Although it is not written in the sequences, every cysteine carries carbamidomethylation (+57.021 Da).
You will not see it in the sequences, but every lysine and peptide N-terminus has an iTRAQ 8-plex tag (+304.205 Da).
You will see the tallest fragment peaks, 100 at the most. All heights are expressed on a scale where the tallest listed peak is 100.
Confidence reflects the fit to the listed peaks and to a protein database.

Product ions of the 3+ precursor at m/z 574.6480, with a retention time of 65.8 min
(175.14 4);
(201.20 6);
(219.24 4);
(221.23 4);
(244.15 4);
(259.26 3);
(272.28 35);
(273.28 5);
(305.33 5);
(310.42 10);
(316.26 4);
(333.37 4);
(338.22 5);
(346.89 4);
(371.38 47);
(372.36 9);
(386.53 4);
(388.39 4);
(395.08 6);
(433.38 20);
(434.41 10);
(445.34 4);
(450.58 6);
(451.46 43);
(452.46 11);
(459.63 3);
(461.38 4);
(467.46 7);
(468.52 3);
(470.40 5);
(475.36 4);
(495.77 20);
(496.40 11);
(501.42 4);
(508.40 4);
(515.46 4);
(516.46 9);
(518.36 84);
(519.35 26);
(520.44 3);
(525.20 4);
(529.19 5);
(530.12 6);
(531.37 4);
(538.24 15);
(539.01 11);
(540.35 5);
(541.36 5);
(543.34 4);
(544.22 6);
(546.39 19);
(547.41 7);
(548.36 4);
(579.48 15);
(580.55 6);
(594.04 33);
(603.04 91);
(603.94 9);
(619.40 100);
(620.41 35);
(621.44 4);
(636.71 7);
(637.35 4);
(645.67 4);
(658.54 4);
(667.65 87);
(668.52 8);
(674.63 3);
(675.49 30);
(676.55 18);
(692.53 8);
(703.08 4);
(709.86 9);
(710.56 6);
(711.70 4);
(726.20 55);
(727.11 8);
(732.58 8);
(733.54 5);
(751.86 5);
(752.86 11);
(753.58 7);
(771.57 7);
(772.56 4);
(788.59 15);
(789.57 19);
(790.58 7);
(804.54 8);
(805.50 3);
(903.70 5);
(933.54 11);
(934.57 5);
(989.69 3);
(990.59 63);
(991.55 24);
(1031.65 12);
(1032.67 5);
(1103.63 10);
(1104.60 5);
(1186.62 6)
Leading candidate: QLEEEGITFVPR
Posterior probability: 99%
Mods: only the fixed ones
Share of listed intensity explained: 65%
Bond coverage: 11 of 11
Observed mass: 1720.922 Da
Residues the ladder does not order: none
Peak identities: 175.14 [y1]; 272.28 [y2]; 310.42 [y5(2+)]; 371.38 [y3]; 372.36 [y3 13C]; 433.38 [b1]; 495.77 [b6(2+)]; 518.36 [y4]; 519.35 [y4 13C]; 546.39 [b2]; 547.41 [b2 13C]; 594.04 [b8-18(2+)]; 603.04 [b8(2+)]; 619.40 [y5]; 620.41 [y5 13C]; 667.65 [b9-18(2+)]; 675.49 [b3]; 726.20 [b10(2+)]; 732.58 [y6]; 733.54 [y6 13C]; 789.57 [y7]; 790.58 [y7 13C]; 804.54 [b4]; 805.50 [b4 13C]; 933.54 [b5]; 934.57 [b5 13C]; 990.59 [b6]; 991.55 [b6 13C]; 1103.63 [b7]; 1104.60 [b7 13C]

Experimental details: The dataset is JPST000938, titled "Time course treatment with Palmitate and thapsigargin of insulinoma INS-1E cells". The biological source of the sample is Rattus rattus. Conditions of this sample: material: INS-1E insulinoma cells; strain: INS-1E. Proteolysis: trypsin. Mass spectrometer: LTQ Orbitrap Velos. Fragmentation method: CID. Fragments were measured at unit resolution, so match them within 0.5 m/z.